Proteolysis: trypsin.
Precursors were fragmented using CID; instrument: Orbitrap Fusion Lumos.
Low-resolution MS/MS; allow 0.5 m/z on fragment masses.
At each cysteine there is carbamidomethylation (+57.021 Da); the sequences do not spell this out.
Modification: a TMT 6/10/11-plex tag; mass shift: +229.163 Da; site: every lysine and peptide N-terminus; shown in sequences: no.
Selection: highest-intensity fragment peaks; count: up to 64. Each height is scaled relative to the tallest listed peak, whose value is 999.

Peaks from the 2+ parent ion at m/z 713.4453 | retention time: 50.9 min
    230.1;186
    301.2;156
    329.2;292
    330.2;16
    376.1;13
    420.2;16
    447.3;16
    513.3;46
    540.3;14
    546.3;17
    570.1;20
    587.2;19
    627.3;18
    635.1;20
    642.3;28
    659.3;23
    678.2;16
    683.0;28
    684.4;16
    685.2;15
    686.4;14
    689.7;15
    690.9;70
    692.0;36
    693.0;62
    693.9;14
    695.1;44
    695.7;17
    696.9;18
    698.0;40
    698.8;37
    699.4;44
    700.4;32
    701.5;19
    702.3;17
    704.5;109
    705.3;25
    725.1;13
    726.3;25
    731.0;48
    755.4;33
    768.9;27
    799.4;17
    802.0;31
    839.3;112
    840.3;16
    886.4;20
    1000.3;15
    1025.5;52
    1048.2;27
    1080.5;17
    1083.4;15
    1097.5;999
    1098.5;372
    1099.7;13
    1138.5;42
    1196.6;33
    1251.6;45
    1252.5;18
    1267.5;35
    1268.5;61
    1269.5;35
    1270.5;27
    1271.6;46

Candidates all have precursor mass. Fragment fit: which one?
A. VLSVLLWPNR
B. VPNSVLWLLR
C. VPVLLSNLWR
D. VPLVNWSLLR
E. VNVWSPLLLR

Candidate B: VPNSVLWLLR. b and y ions matched to peaks: 4 for A, 14 for B, 4 for C, 6 for D and 6 for E.

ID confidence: 99%
Peak assignments: 301.2: a1+, 329.2: b1+, 704.5: parent-H2O++, 726.3: b5+, 839.3: b6+, 840.3: b6+ isotope, 1025.5: b7+, 1097.5: y9+, 1098.5: y9+ isotope, 1138.5: b8+, 1251.6: b9+, 1252.5: b9+ isotope